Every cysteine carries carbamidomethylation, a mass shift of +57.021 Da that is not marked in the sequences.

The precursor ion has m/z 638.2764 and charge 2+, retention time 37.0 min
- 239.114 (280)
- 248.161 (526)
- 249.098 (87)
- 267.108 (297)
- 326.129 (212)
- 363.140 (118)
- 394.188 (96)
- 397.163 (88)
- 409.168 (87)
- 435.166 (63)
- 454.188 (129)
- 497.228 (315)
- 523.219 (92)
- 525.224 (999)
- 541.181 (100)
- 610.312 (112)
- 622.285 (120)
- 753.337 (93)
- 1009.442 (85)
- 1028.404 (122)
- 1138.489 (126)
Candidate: HENCIVCDTK, probability 99%
Molecular formula: C50H82N16O19S2 | Mass error: -0.1 ppm | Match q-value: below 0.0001 | Species: Ruegeria pomeroyi | Precursor neutral mass: 1274.538 Da
Labelled peaks: y2 at 248.161 | y4 at 523.219 | y5 at 622.285 | y8 at 1009.442 | y9 at 1138.489 | b2 at 267.108 | b4 at 541.181 | b6 at 753.337 | b8 at 1028.404 | b2-H2O at 249.098 | b3-H2O at 363.140 | a2 at 239.114

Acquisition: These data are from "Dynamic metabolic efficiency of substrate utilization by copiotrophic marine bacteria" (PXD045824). Species listed for the study: Alteromonas macleodii and Ruegeria pomeroyi DSS-3. Two copiotrophic marine bacteria, Ruegeria pomeroyi DSS-3 and Alteromonas macleodii MIT1002, were grown in batch culture on glucose, acetate, or both at equal carbon equivalents. Growth, uptake, respiration and gene and protein expression were followed through the growth cycle to understand determinants of bacterial growth and carbon use efficiency. Proteomes of biological triplicates were measured by label-free LC-MS/MS. Experimental condition: strain: DSS-3; material: cells; medium: acetate. Peptides were generated by digestion with trypsin. Instrument: Orbitrap Fusion.